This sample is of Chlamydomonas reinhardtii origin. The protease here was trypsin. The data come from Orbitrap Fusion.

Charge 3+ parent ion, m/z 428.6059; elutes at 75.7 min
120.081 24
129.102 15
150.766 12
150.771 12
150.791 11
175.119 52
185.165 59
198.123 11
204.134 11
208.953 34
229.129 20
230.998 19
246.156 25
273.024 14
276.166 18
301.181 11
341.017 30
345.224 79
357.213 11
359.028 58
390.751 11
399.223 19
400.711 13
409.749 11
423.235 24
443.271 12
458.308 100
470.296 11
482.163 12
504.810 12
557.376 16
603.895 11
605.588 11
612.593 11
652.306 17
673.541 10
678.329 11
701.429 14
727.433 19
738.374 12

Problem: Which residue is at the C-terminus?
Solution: Arginine (R)

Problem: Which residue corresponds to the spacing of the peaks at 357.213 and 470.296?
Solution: A residue mass of 113.084, that of leucine or isoleucine (L/I), matches the observed gap of 113.083.

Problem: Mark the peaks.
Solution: 175.119 -> y1; 246.156 -> y2; 345.224 -> y3; 458.308 -> y4; 557.376 -> y5; 701.429 -> y7; 357.213 -> b3; 470.296 -> b4; 727.433 -> b7; 229.129 -> y2-NH3

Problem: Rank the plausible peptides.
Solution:
#1 VKEIIGSVLVAR [high]